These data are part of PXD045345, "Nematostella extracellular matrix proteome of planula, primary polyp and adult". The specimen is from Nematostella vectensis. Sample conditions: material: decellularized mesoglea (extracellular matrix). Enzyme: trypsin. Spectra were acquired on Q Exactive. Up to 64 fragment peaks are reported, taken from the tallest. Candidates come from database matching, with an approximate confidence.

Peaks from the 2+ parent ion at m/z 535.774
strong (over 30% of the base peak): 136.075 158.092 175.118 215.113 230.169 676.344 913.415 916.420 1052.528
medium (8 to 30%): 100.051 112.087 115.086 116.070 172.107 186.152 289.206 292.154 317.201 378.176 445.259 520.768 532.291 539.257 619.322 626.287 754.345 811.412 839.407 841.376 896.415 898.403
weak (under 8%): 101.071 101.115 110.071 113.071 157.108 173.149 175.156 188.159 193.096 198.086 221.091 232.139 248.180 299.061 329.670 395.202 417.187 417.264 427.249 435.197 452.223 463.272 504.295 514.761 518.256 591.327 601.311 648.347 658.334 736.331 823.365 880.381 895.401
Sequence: (tmt)-SQSSGYGR (prob. 0.99)
Calculated monoisotopic mass: 1069.5355 Da; Share of listed intensity explained: 61%; Backbone bonds with an ion: 7 of 7; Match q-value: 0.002; Protein match: Hornerin (HRNR, Q86YZ3); Residues whose order the peaks leave open: none
Explained peaks: 136.075 Y immonium; 676.344 b5; 175.118 y1; 230.169 whole tag; 158.092 y1-NH3; 215.113 y2-NH3; 811.412 a6; 839.407 b6; 112.087 R-NH3 immonium; 317.201 b1; 626.287 y6; 619.322 b4; 445.259 b2; 532.291 b3; 754.345 y7; 378.176 y3-NH3; 289.206 a1; 539.257 y5; 232.139 y2; 417.264 a2; 591.327 a4; 648.347 a5; 193.096 int(GY-CO); 658.334 b5-H2O; 452.223 y4; 736.331 y7-H2O; 435.197 y4-NH3; 504.295 a3; 157.108 y1-H2O; 221.091 int(GY); 101.071 Q immonium; 601.311 b4-H2O; 395.202 y3; 427.249 b2-H2O